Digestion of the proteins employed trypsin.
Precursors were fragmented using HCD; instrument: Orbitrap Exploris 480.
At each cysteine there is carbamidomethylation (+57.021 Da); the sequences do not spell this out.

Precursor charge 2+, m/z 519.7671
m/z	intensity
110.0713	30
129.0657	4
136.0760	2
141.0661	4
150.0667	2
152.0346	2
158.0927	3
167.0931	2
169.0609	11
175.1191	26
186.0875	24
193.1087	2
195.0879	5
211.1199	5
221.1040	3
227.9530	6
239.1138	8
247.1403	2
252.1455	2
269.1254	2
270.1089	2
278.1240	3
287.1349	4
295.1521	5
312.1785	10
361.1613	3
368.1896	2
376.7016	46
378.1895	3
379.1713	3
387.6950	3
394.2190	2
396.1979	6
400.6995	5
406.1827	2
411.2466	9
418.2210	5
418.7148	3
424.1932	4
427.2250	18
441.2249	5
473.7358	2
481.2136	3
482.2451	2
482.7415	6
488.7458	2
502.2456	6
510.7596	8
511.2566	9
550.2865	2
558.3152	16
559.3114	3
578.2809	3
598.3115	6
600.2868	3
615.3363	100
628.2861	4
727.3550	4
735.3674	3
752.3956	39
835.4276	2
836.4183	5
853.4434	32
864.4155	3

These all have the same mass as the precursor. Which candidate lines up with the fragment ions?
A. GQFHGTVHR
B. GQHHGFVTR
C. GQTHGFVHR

C (GQTHGFVHR). Tally of matched b and y ions: 9 for A, 5 for B and 16 for C.

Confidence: 99%
Peaks accounted for: 110.0713 = imm. H | 158.0927 = a2 | 167.0931 = HG-CO internal | 169.0609 = b2-NH3 | 175.1191 = y1 | 186.0875 = b2 | 195.0879 = HG internal | 211.1199 = TH-CO internal | 221.1040 = TH-H2O internal | 239.1138 = TH internal | 269.1254 = b3-H2O | 270.1089 = b3-NH3 | 287.1349 = b3 | 295.1521 = y2-NH3 | 312.1785 = y2 | 368.1896 = y6-NH3++ | 376.7016 = y6++ | 394.2190 = y3-NH3 | 396.1979 = a4 | 406.1827 = b4-H2O | 411.2466 = y3 | 418.2210 = y7-H2O++ | 418.7148 = y7-NH3++ | 424.1932 = b4 | 427.2250 = y7++ | 441.2249 = HGFV internal | 481.2136 = b5 | 482.2451 = y8-H2O++ | 482.7415 = y8-NH3++ | 510.7596 = parent-H2O++ | 511.2566 = parent-NH3++ | 558.3152 = y4 | 598.3115 = y5-NH3 | 600.2868 = a6 | 615.3363 = y5 | 628.2861 = b6 | 727.3550 = b7 | 735.3674 = y6-NH3 | 752.3956 = y6 | 835.4276 = y7-H2O | 836.4183 = y7-NH3 | 853.4434 = y7 | 864.4155 = b8